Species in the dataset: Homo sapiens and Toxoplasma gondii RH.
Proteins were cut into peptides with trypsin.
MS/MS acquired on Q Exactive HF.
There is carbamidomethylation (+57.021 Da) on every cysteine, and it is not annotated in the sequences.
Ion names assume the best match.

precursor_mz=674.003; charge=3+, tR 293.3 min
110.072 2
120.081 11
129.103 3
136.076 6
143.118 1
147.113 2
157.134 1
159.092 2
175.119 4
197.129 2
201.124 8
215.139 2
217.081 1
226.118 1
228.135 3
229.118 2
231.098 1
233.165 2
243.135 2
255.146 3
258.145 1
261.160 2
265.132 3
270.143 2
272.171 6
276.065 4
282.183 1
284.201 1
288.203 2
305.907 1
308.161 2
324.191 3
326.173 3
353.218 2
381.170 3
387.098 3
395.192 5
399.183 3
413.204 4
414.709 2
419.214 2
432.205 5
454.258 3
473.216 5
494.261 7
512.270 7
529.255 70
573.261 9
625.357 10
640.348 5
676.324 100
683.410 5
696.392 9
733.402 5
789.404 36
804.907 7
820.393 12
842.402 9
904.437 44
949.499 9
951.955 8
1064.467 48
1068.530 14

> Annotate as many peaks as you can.
175.119 y1 +R, 272.171 y2 +P, 432.205 y3 +C, 529.255 y4 +P, 265.132 y4 2+, 676.324 y5 +F, 789.404 y6 +I, 904.437 y7 +D, 1064.467 y8 +C, 231.098 b2 +ET, 255.146 y2-NH3, 326.173 b3-H2O, 413.204 b4-H2O, 512.270 b5-H2O, 625.357 b6-H2O, 696.392 b7-H2O, 197.129 internal TL-H2O, 201.124 internal LS, 215.139 internal TL, 229.118 internal DI, 233.165 internal IF-CO, 243.135 internal LE, 261.160 internal IF, 276.065 internal CD, 120.081 imm(F)

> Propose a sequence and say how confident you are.
  ETLSVLALECDIFPCPR	confident, 99%

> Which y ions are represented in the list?
y1, y2, y3, y4, y5, y6, y7 and y8.

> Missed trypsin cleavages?
None were missed.

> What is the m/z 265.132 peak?
At m/z 265.132: y4 2+, corresponding to the last 4 residues (PCPR), charge 2+.